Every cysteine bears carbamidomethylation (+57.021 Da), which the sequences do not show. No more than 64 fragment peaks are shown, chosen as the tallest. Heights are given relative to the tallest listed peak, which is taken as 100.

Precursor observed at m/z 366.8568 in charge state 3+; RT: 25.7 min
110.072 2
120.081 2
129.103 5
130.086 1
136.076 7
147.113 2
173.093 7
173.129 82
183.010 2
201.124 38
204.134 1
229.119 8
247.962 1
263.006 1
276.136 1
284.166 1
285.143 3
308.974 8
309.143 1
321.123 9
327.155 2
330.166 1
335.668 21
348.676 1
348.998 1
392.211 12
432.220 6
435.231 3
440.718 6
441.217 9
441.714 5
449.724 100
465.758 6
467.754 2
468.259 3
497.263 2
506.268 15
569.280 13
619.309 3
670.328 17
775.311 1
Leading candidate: SLDLTHNNGK 99%
Molecular formula: C45H75N15O17
Error: +1.8 ppm
Backbone bonds with an ion: 8 of 9
Order not shown by the fragments: none
Identified fragments:
* 449.724 = y8 2+
* 173.129 = a2
* 201.124 = b2
* 335.668 = y6 2+
* 670.328 = y6
* 506.268 = y9 2+
* 569.280 = y5
* 392.211 = y7 2+
* 441.217 = y8-NH3 2+
* 229.119 = internal-LD
* 440.718 = y8-H2O 2+
* 432.220 = y4
* 129.103 = y1-H2O
* 285.143 = y5 2+
* 147.113 = y1
* 327.155 = y6-NH3 2+
* 497.263 = y9-H2O 2+
* 110.072 = H immonium
* 130.086 = y1-NH3
* 330.166 = internal-DLT
* 204.134 = y2

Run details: The sample originates from Homo sapiens. Method used for fragmentation: HCD.